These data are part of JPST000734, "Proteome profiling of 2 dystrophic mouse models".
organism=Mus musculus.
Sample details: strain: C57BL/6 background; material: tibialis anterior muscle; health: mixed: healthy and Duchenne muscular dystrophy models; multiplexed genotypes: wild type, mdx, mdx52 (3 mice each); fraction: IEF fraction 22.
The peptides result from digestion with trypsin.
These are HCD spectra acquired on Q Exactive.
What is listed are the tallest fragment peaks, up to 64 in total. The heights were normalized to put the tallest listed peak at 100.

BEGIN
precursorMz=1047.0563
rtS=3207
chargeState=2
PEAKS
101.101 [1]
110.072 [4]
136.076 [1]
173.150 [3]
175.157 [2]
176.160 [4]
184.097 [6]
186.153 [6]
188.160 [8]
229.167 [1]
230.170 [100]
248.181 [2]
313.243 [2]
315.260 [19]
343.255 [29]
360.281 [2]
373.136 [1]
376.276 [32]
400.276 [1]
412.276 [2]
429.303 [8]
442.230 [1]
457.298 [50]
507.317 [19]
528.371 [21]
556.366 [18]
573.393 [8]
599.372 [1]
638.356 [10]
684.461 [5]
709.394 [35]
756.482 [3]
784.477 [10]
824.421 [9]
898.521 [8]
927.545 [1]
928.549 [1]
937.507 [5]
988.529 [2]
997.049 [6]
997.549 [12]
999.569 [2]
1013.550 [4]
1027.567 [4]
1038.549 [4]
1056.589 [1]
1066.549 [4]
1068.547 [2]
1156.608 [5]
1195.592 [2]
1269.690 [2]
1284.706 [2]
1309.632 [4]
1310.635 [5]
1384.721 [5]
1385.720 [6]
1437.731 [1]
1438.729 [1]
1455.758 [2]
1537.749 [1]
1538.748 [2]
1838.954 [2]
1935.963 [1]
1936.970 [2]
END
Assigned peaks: y1 = 376.276, y2 = 507.317, y3 = 638.356, y4 = 709.394, y5 = 824.421, y6 = 937.507, y7 = 1066.549, y8 = 1195.592, y9 = 1309.632, y10 = 1537.749, b1 = 343.255, b2 = 457.298, b3 = 556.366, b4 = 784.477, b5 = 898.521, b6 = 1027.567, b7 = 1156.608, b8 = 1269.690, b9 = 1384.721, b10 = 1455.758, b10-H2O = 1437.731, b10-NH3 = 1438.729, a1 = 315.260, a2 = 429.303, a3 = 528.371, a4 = 756.482, a6 = 999.569, prec-NH3++ = 1038.549, internal NEE = 373.136, internal NVK(succ) = 442.230, cleaved tag = 230.170, y9 13C = 1310.635, b9 13C = 1385.720, y10 13C = 1538.748
Hits:
  (tmt)-LNVK(succ)NEELDAMMK(tmt) (90%)
Mods: a TMT 6/10/11-plex tag on the N-terminus, succinylation on K4 and a TMT 6/10/11-plex tag on K13
Precursor error: +1.5 ppm
Share of listed intensity explained: 81%
Bonds covered: 12 of 12
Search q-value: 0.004